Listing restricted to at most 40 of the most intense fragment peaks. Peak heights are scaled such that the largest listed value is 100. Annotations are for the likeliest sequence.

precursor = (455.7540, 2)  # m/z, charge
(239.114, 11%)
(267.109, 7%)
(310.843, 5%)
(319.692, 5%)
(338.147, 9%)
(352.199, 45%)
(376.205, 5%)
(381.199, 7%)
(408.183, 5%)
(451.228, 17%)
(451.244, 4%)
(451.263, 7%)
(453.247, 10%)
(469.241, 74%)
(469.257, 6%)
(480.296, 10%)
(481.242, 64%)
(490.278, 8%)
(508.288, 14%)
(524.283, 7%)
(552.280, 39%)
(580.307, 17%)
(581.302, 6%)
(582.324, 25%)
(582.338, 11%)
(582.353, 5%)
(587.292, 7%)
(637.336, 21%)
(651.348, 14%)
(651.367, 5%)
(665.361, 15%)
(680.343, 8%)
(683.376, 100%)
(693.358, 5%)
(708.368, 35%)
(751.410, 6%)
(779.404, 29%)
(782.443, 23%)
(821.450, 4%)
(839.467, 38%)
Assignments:
469.241	y4
582.324	y5
683.376	y6
782.443	y7
839.467	y8
708.368	b7
779.404	b8
451.228	y4-H2O
665.361	y6-H2O
821.450	y8-H2O
381.199	b8-H2O²⁺
751.410	a8
239.114	internal-HE-CO
267.109	internal-HE
338.147	internal-HEA
352.199	internal-TLH
481.242	internal-TLHE
Assignment: AGVTLHEAL (confidence 99%)
PTMs: none
Elemental formula: C40H67N11O13
Calculated mass: 909.4920 Da
Precursor error: +1.6 ppm
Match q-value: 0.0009
Stretches of unproven order: H6-E7

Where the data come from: Source species: Mus musculus. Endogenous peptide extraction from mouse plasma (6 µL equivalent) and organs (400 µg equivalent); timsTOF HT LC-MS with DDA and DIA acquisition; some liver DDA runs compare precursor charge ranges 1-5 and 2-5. The sample: material: plasma; extract: endogenous peptide extract. No protease was added before measurement. MS used: timsTOF HT.